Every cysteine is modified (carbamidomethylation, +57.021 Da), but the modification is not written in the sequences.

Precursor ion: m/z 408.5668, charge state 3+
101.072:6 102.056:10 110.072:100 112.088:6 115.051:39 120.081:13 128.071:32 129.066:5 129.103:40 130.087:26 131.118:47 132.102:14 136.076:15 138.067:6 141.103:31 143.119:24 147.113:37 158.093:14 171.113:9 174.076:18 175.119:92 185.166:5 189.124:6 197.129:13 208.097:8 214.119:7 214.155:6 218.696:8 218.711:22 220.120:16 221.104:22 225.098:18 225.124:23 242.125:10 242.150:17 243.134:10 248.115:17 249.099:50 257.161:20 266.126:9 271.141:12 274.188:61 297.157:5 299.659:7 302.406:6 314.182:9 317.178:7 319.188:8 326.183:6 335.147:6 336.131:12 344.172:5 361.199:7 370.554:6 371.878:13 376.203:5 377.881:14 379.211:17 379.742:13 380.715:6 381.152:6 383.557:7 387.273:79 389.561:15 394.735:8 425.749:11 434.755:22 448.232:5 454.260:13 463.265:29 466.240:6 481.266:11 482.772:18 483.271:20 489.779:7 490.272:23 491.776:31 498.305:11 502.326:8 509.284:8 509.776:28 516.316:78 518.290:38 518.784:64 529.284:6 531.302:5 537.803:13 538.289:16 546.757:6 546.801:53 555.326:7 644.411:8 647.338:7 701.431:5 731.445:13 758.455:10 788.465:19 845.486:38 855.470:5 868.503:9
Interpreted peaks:
* 101.07 = imm Q
* 102.06 = imm E
* 110.07 = imm H
* 112.09 = imm R-NH3
* 158.09 = y(1)-NH3
* 175.12 = y(1)
* 214.16 = a(2)
* 225.12 = b(2)-NH3
* 242.15 = b(2)
* 257.16 = y(2)-NH3
* 274.19 = y(2)
* 361.20 = b(3)-H2O
* 379.21 = b(3)
* 387.27 = y(3)
* 448.23 = b(4)-H2O
* 466.24 = b(4)
* 482.77 = y(7)-H2O^2+
* 483.27 = y(7)-H2O^2+ isotope
* 491.78 = y(7)^2+
* 498.31 = y(4)-H2O
* 516.32 = y(4)
* 546.80 = y(8)-H2O^2+
* 758.46 = y(5)
* 845.49 = y(6)
Best candidate: LQHSK(gg)EIVR, probability 0.99
Modified residues: a diglycine remnant of ubiquitin on K5
Molecular formula: C52H90N18O16
Share of listed intensity explained: 39%
Bond coverage: 7 of 8
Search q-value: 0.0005
Observed mass: 1222.679 Da
Order not shown by the fragments: L1-Q2

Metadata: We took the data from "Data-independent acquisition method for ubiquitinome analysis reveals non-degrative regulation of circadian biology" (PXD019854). Species sampled: Homo sapiens. Sample details: strain: U2OS; material: cells; treatment: MG132 (proteasome inhibitor); dose: 10 µM; time: 4 h; medium: DMEM with 10% fetal bovine serum; extract: diGly (K-ε-GG) antibody enrichment; fraction: pool P2. The sample was digested using trypsin. The instrument in this experiment was Q Exactive; ions were fragmented by HCD.